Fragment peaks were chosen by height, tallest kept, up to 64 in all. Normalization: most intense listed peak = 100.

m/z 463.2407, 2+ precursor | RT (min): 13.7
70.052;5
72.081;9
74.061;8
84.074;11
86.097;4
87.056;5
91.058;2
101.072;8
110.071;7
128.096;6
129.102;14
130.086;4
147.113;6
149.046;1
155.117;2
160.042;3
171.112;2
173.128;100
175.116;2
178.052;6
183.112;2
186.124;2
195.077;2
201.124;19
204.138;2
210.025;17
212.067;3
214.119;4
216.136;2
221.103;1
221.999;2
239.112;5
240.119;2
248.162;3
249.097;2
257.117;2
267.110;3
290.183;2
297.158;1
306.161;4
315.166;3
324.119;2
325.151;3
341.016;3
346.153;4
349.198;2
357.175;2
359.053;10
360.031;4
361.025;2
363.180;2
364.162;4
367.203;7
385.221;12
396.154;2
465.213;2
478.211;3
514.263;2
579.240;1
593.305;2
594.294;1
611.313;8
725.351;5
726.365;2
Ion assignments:
147.113 y1 +K
248.162 y2 +T
385.221 y3 +H
514.263 y4 +E
611.313 y5 +P
306.161 y5 2+
725.351 y6 +N
363.180 y6 2+
201.124 b2 +TV
315.166 b3 +N
129.102 y1-H2O
130.086 y1-NH3
367.203 y3-H2O
593.305 y5-H2O
594.294 y5-NH3
183.112 b2-H2O
297.158 b3-H2O
74.061 a1
173.128 a2
186.124 VN-CO internal
214.119 VN internal
221.103 HT-H2O internal
239.112 HT internal
249.097 EH-H2O internal
267.110 EH internal
346.153 PEH-H2O internal
364.162 PEH internal
72.081 imm. V
87.056 imm. N
110.071 imm. H
Best candidate: TVNPEHTK
Probability: 99%
Other contenders: none
Modifications: none
Chemical formula: C39H64N12O14
Precursor mass error: +0.4 ppm
Share of listed intensity explained: 67%
Species: Streptococcus pneumoniae
Neutral mass: 924.467 Da
Stretches of unproven order: T1-V2

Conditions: Species in the dataset: Streptococcus pneumoniae TIGR4 and Streptococcus pneumoniae D39. Experimental condition: strain: TIGR4; genotype: wild type; material: cell lysate; extract: size-exclusion fractions 4-5, >10 kDa, SDS-PAGE band. Digestion protease: trypsin. Analysis was carried out on Q Exactive HF.